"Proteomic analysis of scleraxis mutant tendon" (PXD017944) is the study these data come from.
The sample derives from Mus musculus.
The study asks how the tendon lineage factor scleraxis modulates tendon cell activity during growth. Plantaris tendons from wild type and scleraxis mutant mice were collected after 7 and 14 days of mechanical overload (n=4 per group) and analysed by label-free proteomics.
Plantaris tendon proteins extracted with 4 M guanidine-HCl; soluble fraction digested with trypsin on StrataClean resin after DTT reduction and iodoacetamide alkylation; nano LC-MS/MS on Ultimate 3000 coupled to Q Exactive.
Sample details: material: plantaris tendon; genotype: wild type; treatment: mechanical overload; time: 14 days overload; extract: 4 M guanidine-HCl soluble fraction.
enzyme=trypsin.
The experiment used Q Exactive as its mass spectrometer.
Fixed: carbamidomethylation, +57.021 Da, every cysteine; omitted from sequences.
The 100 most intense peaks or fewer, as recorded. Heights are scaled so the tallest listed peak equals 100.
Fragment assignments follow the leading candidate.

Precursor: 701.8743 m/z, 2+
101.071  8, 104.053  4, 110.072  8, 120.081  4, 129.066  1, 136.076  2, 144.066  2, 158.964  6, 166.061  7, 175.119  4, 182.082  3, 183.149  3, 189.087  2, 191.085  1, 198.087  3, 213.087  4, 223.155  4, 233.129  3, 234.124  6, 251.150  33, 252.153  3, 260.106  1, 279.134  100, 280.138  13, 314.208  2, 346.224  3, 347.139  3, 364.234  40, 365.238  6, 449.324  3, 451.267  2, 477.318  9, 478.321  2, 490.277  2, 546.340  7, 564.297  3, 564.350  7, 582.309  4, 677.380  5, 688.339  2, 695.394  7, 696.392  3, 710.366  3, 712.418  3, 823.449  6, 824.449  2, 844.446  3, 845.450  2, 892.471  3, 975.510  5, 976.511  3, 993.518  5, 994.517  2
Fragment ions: y(1) = 182.082 | y(2) = 279.134 | b(2) = 251.150 | b(3) = 364.234 | b(4) = 477.318 | b(5) = 564.350 | b(6) = 695.394 | b(7) = 823.449 | b(3)-18 = 346.224 | b(5)-18 = 546.340 | b(6)-18 = 677.380 | b(8)-18 = 892.471 | b(9)-18 = 993.518 | a(2) = 223.155 | a(4) = 449.324 | internal-ST = 189.087 | internal-MQ = 260.106 | internal-LIS = 314.208 | internal-SMQ = 347.139 | internal-HLIS = 451.267 | immonium Q = 101.071 | immonium M = 104.053 | immonium H = 110.072 | immonium Y = 136.076 | b(2)+i = 252.153 | y(2)+i = 280.138 | b(3)+i = 365.238 | b(4)+i = 478.321 | b(6)+i = 696.392 | b(7)+i = 824.449 | b(9)-18+i = 994.517
Assignment: IHLISMQSTIPY
Certainty: confident
Not ruled out: -
Calculated monoisotopic mass: 1401.7326 Da
Precursor mass error: +1.0 ppm
Intensity explained: 80%
Bonds covered: 8 of 11
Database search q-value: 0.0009
Protein's organism: Mus musculus
Observed mass: 1401.734 Da
Order not fixed by the main ion series: I1-H2, S8-I10